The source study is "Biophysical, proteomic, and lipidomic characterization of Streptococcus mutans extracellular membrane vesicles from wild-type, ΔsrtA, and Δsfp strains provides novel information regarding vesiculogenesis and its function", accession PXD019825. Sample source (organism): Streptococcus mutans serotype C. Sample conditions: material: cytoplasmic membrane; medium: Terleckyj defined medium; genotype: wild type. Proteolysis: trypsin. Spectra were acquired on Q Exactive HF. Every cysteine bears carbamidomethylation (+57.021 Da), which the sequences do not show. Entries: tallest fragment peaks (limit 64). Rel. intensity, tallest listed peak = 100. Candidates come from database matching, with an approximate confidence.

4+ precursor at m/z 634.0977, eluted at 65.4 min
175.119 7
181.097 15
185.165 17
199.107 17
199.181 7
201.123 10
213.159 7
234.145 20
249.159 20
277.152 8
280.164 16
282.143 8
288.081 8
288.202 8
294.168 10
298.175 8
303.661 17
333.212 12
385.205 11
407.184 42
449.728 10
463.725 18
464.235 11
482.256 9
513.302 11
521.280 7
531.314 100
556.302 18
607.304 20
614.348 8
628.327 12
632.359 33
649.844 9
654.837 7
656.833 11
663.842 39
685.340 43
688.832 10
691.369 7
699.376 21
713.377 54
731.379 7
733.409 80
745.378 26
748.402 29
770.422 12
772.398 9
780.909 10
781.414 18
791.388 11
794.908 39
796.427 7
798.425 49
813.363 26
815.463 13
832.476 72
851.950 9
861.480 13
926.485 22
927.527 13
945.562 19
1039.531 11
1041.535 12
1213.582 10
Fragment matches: 234.145 [y(2) +SK]; 333.212 [y(3) +V]; 531.314 [y(5) +PT]; 632.359 [y(6) +T]; 733.409 [y(7) +T]; 832.476 [y(8) +V]; 945.562 [y(9) +I]; 294.168 [b(2) +HR]; 556.302 [b(4) +YV]; 685.340 [b(5) +E]; 798.425 [b(6) +I]; 1041.535 [b(8) +KD]; 521.280 [b(8)^2+]; 1213.582 [b(10) +GD]; 607.304 [b(10)^2+]; 663.842 [b(11)^2+ +L]; 713.377 [b(12)^2+ +V]; 794.908 [b(13)^2+ +Y]; 796.427 [b(21)^3+]; 513.302 [y(5)-H2O]; 614.348 [y(6)-H2O]; 654.837 [b(11)-H2O^2+]; 181.097 [int. TP-H2O]; 185.165 [int. LV-CO]; 199.107 [int. TP]; 201.123 [int. VT]; 213.159 [int. LV]; 249.159 [int. YI-CO]; 277.152 [int. YI]; 280.164 [int. PTV-H2O]; 288.081 [int. DGD]; 298.175 [int. PTV]; 385.205 [int. GDLV]
Peptide: HRYVEIKDGDLVYIVTTPTVSK (prob. 0.99)
Modifications: none
Elemental formula: C115H185N29O35
Calculated monoisotopic mass: 2532.3588 Da
Matched intensity: 65%
Cleavages seen: 16 of 21
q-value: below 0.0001
Protein match: Ribonuclease J (rnj, A0AAX1K353)
Protein's organism: Streptococcus mutans
Measured neutral mass: 2532.362 Da
Residues whose order the peaks leave open: H1-R2, Y3-V4, K7-D8, G9-D10, P18-T19